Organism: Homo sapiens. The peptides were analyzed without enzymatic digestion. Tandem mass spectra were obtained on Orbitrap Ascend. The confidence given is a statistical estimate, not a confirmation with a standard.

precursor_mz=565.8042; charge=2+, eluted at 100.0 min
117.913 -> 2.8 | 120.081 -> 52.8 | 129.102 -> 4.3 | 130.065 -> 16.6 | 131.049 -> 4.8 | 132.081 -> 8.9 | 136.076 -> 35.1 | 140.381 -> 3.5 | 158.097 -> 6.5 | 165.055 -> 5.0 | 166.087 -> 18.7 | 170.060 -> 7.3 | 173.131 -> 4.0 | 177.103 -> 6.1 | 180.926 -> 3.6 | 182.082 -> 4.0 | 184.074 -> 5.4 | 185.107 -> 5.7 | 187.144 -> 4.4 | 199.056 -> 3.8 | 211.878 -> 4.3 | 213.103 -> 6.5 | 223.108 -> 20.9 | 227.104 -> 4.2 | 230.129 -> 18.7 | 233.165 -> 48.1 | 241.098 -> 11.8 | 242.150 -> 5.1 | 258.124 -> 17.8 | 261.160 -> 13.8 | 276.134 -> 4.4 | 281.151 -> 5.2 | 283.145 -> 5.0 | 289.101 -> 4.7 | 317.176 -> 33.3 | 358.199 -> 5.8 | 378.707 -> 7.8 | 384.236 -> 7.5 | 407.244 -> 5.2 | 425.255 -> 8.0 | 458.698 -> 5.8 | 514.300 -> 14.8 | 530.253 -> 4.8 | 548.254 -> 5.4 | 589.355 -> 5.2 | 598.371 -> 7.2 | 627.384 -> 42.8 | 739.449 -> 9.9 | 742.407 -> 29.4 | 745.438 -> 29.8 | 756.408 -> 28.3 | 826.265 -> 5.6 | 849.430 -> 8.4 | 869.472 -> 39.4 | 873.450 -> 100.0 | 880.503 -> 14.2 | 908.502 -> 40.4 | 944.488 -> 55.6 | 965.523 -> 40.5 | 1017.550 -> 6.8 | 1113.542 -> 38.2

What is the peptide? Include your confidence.
VQRLTFYGF
Confidence: high
Competing matches: none in contention

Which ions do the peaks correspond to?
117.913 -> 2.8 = ? | 120.081 -> 52.8 = imm. F | 129.102 -> 4.3 = ? | 130.065 -> 16.6 = ? | 131.049 -> 4.8 = ? | 132.081 -> 8.9 = ? | 136.076 -> 35.1 = imm. Y | 140.381 -> 3.5 = ? | 158.097 -> 6.5 = ? | 165.055 -> 5.0 = ? | 166.087 -> 18.7 = y1 | 170.060 -> 7.3 = ? | 173.131 -> 4.0 = ? | 177.103 -> 6.1 = ? | 180.926 -> 3.6 = ? | 182.082 -> 4.0 = ? | 184.074 -> 5.4 = ? | 185.107 -> 5.7 = ? | 187.144 -> 4.4 = ? | 199.056 -> 3.8 = ? | 211.878 -> 4.3 = ? | 213.103 -> 6.5 = ? | 223.108 -> 20.9 = y2 | 227.104 -> 4.2 = ? | 230.129 -> 18.7 = ? | 233.165 -> 48.1 = ? | 241.098 -> 11.8 = ? | 242.150 -> 5.1 = ? | 258.124 -> 17.8 = ? | 261.160 -> 13.8 = ? | 276.134 -> 4.4 = ? | 281.151 -> 5.2 = ? | 283.145 -> 5.0 = ? | 289.101 -> 4.7 = ? | 317.176 -> 33.3 = ? | 358.199 -> 5.8 = ? | 378.707 -> 7.8 = ? | 384.236 -> 7.5 = b3 | 407.244 -> 5.2 = ? | 425.255 -> 8.0 = ? | 458.698 -> 5.8 = ? | 514.300 -> 14.8 = ? | 530.253 -> 4.8 = ? | 548.254 -> 5.4 = ? | 589.355 -> 5.2 = ? | 598.371 -> 7.2 = b5 | 627.384 -> 42.8 = ? | 739.449 -> 9.9 = ? | 742.407 -> 29.4 = ? | 745.438 -> 29.8 = b6 | 756.408 -> 28.3 = ? | 826.265 -> 5.6 = ? | 849.430 -> 8.4 = ? | 869.472 -> 39.4 = ? | 873.450 -> 100.0 = ? | 880.503 -> 14.2 = a7 | 908.502 -> 40.4 = b7 | 944.488 -> 55.6 = ? | 965.523 -> 40.5 = b8 | 1017.550 -> 6.8 = ? | 1113.542 -> 38.2 = ?
Another precursor seems to contribute: WAMDLRPEL/2 at m/z 565.79, with 258.12 (b2), 358.20 (y3), 514.30 (y4), 627.38 (y5), 742.41 (y6), 873.45 (y7), 944.49 (y8)